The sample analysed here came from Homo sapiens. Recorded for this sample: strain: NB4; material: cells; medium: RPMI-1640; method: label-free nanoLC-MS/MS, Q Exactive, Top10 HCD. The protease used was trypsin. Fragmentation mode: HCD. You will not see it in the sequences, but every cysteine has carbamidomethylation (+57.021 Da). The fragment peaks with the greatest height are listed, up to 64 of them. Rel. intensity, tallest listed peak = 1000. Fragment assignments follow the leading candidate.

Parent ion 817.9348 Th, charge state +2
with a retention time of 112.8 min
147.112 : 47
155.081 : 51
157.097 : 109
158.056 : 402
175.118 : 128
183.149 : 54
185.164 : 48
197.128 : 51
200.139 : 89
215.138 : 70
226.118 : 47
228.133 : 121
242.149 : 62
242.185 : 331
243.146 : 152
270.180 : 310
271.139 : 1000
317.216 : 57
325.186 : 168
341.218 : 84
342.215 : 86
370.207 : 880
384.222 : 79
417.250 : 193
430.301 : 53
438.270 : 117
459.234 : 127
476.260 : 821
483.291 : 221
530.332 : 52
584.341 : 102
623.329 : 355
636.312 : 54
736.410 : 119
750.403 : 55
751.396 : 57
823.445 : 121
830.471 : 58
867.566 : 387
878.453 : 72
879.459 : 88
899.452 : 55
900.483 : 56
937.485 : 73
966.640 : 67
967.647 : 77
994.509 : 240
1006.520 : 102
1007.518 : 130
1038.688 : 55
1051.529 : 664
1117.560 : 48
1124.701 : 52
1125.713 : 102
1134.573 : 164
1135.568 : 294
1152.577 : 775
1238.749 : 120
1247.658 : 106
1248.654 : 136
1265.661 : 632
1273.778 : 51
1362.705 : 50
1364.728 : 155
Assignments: 271.139 (b2) | 370.207 (b3) | 476.260 (y4) | 1152.577 (y11) | 1051.529 (y10) | 1265.661 (y12) | 158.056 (b1) | 623.329 (y5) | 994.509 (y9) | 483.291 (b4) | 1134.573 (y11-H2O) | 1364.728 (y13) | 243.146 (a2) | 1248.654 (y12-H2O M+1) | 175.118 (y1) | 459.234 (y4-NH3) | 823.445 (y7) | 736.410 (y6) | 1247.658 (y12-H2O) | 584.341 (b5) | 342.215 (a3) | 937.485 (y8) | 215.138 (int. LT) | 899.452 (b9) | 197.128 (int. LT-H2O) | 155.081 (int. PG)
Candidate peptides: {"[Carbamyl]-NIVLTGGNSLFPGFR": "very strong"}
Modified residues: carbamylation on the N-terminus
Mass error: -1.6 ppm
Cleavages seen: 12 of 14